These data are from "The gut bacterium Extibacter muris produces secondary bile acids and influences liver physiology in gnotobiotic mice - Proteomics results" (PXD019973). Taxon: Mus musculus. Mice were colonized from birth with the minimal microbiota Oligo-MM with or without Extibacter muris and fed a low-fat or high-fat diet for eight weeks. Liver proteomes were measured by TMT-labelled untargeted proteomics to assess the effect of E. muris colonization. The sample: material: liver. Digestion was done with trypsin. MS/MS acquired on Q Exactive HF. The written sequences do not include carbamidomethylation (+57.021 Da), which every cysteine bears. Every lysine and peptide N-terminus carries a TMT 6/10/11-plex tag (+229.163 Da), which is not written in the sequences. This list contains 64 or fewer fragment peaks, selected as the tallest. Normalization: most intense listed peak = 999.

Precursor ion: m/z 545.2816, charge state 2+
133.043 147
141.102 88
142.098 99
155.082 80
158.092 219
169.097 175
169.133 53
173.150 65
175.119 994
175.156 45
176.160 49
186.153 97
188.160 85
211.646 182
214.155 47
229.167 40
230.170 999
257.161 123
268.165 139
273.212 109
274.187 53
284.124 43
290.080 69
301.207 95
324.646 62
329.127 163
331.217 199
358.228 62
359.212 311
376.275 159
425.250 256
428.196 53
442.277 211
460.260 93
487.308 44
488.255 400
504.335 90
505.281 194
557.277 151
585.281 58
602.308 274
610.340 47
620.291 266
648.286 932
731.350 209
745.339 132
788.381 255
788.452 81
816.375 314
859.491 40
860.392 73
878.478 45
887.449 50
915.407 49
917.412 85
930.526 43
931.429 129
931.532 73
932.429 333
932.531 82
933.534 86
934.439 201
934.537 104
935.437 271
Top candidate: EECPAVR
Reliability: 0.99
Mods: only the fixed ones
Precursor error: -0.1 ppm
Bond coverage: 6 of 6
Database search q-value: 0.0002
Protein: Protein disulfide-isomerase (P4hb, P09103)
Organism: Mus musculus
Measured neutral mass: 1088.549 Da
Order not shown by the fragments: none
What each peak is: 175.119 is y1; 274.187 is y2; 442.277 is y4; 602.308 is y5; 731.350 is y6; 359.212 is b1; 488.255 is b2; 648.286 is b3; 745.339 is b4; 816.375 is b5; 158.092 is y1-NH3; 257.161 is y2-NH3; 425.250 is y4-NH3; 585.281 is y5-NH3; 331.217 is a1; 460.260 is a2; 620.291 is a3; 788.381 is a5; 141.102 is internal PA-CO; 169.097 is internal PA; 268.165 is internal PAV; 290.080 is internal EC; 329.127 is internal CPA; 428.196 is internal CPAV; 133.043 is imm C(cam); 230.170 is cleaved tag